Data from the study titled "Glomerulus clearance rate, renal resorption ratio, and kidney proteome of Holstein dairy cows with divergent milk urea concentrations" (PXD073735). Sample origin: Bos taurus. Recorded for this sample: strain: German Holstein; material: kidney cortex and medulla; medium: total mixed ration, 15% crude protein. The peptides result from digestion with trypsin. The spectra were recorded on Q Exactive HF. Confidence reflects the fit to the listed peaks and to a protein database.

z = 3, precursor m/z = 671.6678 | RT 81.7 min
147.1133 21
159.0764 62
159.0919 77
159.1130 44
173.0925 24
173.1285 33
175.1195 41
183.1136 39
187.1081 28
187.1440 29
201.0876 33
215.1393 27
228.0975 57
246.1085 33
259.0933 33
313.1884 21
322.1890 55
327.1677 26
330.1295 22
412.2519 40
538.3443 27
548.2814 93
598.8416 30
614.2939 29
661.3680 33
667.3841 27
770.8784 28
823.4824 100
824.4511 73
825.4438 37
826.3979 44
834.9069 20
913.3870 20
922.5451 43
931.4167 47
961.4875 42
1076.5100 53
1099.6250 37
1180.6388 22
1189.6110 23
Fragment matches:
m/z 175.1195: y1 +R
m/z 322.1890: y2 +F
m/z 548.2814: y4 +PE
m/z 661.3680: y5 +L
m/z 961.4875: y7 +HY
m/z 1076.5100: y8 +N(deam)
m/z 1189.6110: y9 +L
m/z 770.8784: y12^2 +GFF
m/z 834.9069: y13^2 +Q
m/z 159.0764: b2 +SA
m/z 246.1085: b3 +S
m/z 826.3979: y13-NH3^2
m/z 228.0975: b3-H2O
m/z 327.1677: b4-H2O
Possible sequences:
1) SASVQGFFLN(deam)HYLPEFR - firm
Mods: deamidation on N10
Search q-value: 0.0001
Source protein: Prostaglandin reductase-3 (PTGR3, Q24K16)
Location: 297-313
Taxon: Bos taurus
Stretches of unproven order: S1-A2, G6-F8, H11-Y12, P14-E15